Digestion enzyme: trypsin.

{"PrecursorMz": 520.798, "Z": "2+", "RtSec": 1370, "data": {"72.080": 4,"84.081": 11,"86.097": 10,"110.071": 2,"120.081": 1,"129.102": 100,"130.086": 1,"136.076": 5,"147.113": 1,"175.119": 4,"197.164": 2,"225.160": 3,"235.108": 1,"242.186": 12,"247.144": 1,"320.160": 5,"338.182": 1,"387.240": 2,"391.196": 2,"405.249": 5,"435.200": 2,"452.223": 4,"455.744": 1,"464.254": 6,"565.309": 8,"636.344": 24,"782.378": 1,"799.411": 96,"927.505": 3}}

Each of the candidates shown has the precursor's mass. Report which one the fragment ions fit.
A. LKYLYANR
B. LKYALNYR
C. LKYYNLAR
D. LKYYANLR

Choice B, LKYALNYR.

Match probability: 0.99
What each peak is: 84.08 is imm(K-NH3); 86.10 is imm(L/I); 136.08 is imm(Y); 175.12 is y(1); 225.16 is b(2)-NH3; 235.11 is internal-YA; 242.19 is b(2); 338.18 is y(2); 387.24 is b(3)-H2O; 391.20 is internal-LNY; 405.25 is b(3); 435.20 is y(3)-NH3; 452.22 is y(3); 455.74 is y(7)-NH3^2; 464.25 is y(7)^2; 565.31 is y(4); 636.34 is y(5); 782.38 is y(6)-NH3; 799.41 is y(6); 927.51 is y(7)